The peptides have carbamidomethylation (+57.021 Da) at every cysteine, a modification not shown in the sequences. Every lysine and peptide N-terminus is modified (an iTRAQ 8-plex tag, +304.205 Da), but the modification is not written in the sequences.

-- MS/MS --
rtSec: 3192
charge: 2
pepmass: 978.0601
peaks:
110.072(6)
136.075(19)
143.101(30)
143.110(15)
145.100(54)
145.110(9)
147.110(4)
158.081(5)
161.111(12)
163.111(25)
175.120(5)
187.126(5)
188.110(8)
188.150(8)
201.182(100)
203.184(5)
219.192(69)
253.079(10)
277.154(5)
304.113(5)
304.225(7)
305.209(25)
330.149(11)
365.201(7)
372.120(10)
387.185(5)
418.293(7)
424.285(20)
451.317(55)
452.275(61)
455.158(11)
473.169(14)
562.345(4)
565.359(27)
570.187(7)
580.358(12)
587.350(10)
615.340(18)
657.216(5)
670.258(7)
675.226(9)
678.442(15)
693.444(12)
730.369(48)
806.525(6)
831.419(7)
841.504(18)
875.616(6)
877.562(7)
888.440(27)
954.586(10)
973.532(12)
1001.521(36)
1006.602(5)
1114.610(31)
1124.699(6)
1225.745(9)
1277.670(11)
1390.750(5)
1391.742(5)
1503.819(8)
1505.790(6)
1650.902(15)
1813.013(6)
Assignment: FYDTGLLYLNK
ID confidence: firm
PTMs: only the fixed ones; Share of listed intensity explained: 47%; Bonds covered: 10 of 10; From protein: Leucine-rich repeat-containing protein 15 (C7M84_002252, A0A3R7QHG7); Position in protein: 95-105; Precursor neutral mass: 1954.106 Da; Order not shown by the fragments: none
Fragment annotation: 136.08 imm(Y), 277.15 internal-LY, 305.21 cleaved tag, 387.19 internal-DTGL, 424.29 a1, 451.32 y1, 452.28 b1, 565.36 y2, 587.35 a2, 615.34 b2, 678.44 y3, 730.37 b3, 831.42 b4, 841.50 y4, 888.44 b5, 954.59 y5, 973.53 a6, 1001.52 b6, 1114.61 b7, 1124.70 y7, 1225.75 y8, 1277.67 b8, 1390.75 b9, 1391.74 b9 isotope, 1503.82 y10

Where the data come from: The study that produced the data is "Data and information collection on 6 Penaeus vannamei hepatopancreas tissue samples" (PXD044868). This sample is of Penaeus vannamei origin. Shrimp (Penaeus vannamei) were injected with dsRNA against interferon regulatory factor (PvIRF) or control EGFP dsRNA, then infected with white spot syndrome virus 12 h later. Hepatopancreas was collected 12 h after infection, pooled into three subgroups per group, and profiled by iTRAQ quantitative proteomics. Recorded for this sample: material: hepatopancreas; treatment: white spot syndrome virus infection; time: 12 h post infection. The protease here was trypsin. These spectra were measured on Q Exactive HF.